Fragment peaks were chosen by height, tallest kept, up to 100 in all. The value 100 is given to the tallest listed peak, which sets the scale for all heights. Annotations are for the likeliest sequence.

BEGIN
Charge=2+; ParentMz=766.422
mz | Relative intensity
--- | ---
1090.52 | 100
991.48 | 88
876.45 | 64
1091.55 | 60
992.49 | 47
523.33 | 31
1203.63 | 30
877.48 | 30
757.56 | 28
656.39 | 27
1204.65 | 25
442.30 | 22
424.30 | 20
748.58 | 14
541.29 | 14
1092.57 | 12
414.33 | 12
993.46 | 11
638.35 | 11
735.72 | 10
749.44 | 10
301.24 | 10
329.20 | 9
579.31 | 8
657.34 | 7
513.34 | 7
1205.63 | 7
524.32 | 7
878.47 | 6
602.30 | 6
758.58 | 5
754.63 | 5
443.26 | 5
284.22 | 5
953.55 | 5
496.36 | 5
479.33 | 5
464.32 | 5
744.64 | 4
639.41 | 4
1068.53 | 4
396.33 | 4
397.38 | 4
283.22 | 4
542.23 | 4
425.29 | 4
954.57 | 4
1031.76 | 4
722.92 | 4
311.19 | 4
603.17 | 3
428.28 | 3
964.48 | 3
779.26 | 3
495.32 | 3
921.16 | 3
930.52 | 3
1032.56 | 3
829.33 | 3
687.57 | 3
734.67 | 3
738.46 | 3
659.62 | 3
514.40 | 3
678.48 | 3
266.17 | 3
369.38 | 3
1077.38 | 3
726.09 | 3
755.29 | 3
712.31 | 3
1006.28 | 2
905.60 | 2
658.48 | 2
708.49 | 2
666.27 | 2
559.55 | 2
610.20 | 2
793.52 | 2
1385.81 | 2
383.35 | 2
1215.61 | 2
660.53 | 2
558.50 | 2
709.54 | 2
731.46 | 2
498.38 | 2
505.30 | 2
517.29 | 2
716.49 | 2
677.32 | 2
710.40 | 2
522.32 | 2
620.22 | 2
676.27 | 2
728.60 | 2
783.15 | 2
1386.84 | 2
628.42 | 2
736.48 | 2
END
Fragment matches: y4 at 464.32; y5 +D at 579.31; y8 +PTV at 876.45; y9 +D at 991.48; y10 +V at 1090.52; y11 +I at 1203.63; b4 at 329.20; b5 +I at 442.30; b6 +V at 541.29; b7 +D at 656.39; b10 +PTV at 953.55; b11 +D at 1068.53; b12 +F at 1215.61; b14 +GL at 1385.81; b4-H2O at 311.19; b5-H2O at 424.30; b6-H2O at 523.33; b7-H2O at 638.35; a4 at 301.24; a5 at 414.33; a6 at 513.34; precursor-H2O²⁺ at 757.56; b5-H2O isotope at 425.29; b5 isotope at 443.26; b6 isotope at 542.23; b7-H2O isotope at 639.41; b7 isotope at 657.34; y8 isotope at 877.48; b10 isotope at 954.57; y9 isotope at 992.49; y10 isotope at 1091.55; y11 isotope at 1204.65; b14 isotope at 1386.84
Likeliest peptide: GTGLIVDPTVDFGLK
Posterior probability: 99%
PTMs: none
Formula: C70H114N16O22
Calculated monoisotopic mass: 1530.8294 Da
Intensity explained: 73%
Cleavages seen: 8 of 14
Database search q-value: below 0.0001
Source protein: Apple domain-containing protein (A0A8W8M2Z3)
Position in protein: 387-401
Organism: Magallana gigas
Measured neutral mass: 1530.829 Da
Order not shown by the fragments: G1-L4, P8-V10, G13-L14

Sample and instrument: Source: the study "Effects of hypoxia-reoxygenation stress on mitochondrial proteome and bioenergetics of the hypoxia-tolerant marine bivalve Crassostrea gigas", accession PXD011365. The biological material was derived from Magallana gigas. The sample: material: gill mitochondria; extract: phosphoprotein-enriched mitochondrial proteins. Digestion was done with trypsin. Low-resolution MS/MS; allow 0.5 m/z on fragment masses.